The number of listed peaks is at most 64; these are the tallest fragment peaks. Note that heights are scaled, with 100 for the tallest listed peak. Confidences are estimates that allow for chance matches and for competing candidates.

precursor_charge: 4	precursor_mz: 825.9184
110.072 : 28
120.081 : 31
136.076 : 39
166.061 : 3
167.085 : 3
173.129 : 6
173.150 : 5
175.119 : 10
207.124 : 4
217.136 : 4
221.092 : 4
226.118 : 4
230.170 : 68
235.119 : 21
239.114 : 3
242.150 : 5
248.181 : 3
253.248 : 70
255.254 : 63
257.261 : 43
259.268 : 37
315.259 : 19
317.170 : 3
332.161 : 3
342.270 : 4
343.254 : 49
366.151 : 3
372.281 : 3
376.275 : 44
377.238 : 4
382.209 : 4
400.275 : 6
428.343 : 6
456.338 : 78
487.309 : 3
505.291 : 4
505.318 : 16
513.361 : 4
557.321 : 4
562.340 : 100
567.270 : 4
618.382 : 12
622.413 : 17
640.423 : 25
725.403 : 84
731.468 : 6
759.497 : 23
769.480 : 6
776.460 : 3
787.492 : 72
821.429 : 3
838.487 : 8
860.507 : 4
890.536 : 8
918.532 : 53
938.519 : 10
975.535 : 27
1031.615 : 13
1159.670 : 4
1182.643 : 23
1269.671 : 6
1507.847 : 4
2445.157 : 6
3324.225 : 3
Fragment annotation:
376.275 → y1 +K(+229.16)
505.318 → y2 +E
562.340 → y3 +G
725.403 → y4 +Y
838.487 → y5 +I
343.254 → b1 +(+229.16)-I
456.338 → b2 +I
640.423 → b4 +PS
787.492 → b5 +F
918.532 → b6 +M
1031.615 → b7 +I
1159.670 → b8 +Q
487.309 → y2-H2O
622.413 → b4-H2O
769.480 → b5-H2O
2445.157 → b22-H2O
315.259 → a1
428.343 → a2
759.497 → a5
890.536 → a6
221.092 → YG internal
239.114 → TH internal
242.150 → IQ internal
332.161 → PSF internal
366.151 → SFM internal
110.072 → immonium H
120.081 → immonium F
136.076 → immonium Y
230.170 → intact tag
Putative peptide: (+229.16)-IIPSFMIQGGDFTHGNGMGGESIYGEK(+229.16) (prob. 90%)
Elemental formula: C141[13C]8H228N34[15N]2O44S2
Calculated monoisotopic mass: 3299.6361 Da
Bonds covered: 12 of 26
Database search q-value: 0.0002
Organism: Pisum sativum
Precursor neutral mass: 3299.644 Da

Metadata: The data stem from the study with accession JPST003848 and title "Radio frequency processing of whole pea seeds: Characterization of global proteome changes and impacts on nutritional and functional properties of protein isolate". Sampled organism(s): Lathyrus oleraceus subsp. oleraceus. The sample: material: seed protein isolate. The digest was prepared with trypsin. Spectra were acquired on Q Exactive.